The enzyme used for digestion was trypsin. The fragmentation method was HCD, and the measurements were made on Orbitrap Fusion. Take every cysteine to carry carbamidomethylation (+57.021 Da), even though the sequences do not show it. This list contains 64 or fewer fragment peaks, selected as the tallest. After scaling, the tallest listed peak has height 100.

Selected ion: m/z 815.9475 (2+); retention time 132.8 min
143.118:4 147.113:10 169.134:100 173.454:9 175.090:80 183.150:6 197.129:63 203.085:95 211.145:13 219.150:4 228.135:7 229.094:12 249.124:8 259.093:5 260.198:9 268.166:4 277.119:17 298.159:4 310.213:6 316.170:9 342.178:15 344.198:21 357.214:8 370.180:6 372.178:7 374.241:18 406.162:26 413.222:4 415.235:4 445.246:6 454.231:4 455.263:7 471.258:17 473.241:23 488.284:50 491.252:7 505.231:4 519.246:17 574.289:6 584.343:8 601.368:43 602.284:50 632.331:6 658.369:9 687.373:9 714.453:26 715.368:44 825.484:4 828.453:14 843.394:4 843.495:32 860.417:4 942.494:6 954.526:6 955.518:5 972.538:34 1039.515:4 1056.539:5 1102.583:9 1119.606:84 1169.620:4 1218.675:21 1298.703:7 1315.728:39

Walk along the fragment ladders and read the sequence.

The precursor is at m/z 815.9475, its charge is 2+, and its neutral mass is 1629.880 Da.

Series: y; read from: C-terminus; start: water plus a proton (19.018):
y1 147.113: +128.095 = K
y2 260.198: +113.085 = L/I
y3 374.241: +114.043 = N
y4 488.284: +114.043 = N
y5 601.368: +113.084 = L/I
y6 714.453: +113.085 = L/I
y7 843.495: +129.042 = E
y8 972.538: +129.043 = E
y9 1119.606: +147.068 = F
y10 1218.675: +99.069 = V
y11 1315.728: +97.053 = P
Last y ion to whole peptide (MH+): 315.16 = residues not identified by this step

b series, reading in from the N-terminus, initial value a proton (1.007):
b2 203.085: +202.078 = possibly A + M, or D + S, or T + T (order not shown)
b3 316.170: +113.085 = L/I
b4 413.222: +97.052 = P

Combined: <gap 202.078>LPVFEELLNNLK. These steps give only the mass of each gap. Mass does not tell L from I, so L stands for either.

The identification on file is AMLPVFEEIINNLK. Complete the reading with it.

Gap 202.078 -> AM (202.078)
The peptide's calculated mass is 1629.880 Da.

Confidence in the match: very strong
Annotation: [(147.113, "y1"), (169.134, "internal PV-CO"), (175.090, "a2"), (183.150, "internal LP-CO"), (197.129, "internal PV"), (203.085, "b2"), (211.145, "internal LP"), (228.135, "internal IN"), (229.094, "internal NN"), (249.124, "internal FE-CO"), (259.093, "internal EE"), (260.198, "y2"), (277.119, "internal FE"), (298.159, "b3-H2O"), (310.213, "internal LPV"), (316.170, "b3"), (342.178, "internal INN"), (344.198, "internal PVF"), (357.214, "y3-NH3"), (372.178, "internal EEI"), (374.241, "y3"), (406.162, "internal FEE"), (413.222, "b4"), (455.263, "internal IINN"), (471.258, "y4-NH3"), (473.241, "internal PVFE"), (488.284, "y4"), (505.231, "internal VFEE"), (519.246, "internal FEEI"), (584.343, "y5-NH3"), (601.368, "y5"), (602.284, "internal PVFEE"), (658.369, "y11²⁺"), (714.453, "y6"), (715.368, "internal PVFEEI"), (825.484, "y7-H2O"), (843.495, "y7"), (954.526, "y8-H2O"), (955.518, "y8-NH3"), (972.538, "y8"), (1102.583, "y9-NH3"), (1119.606, "y9"), (1218.675, "y10"), (1298.703, "y11-NH3"), (1315.728, "y11")]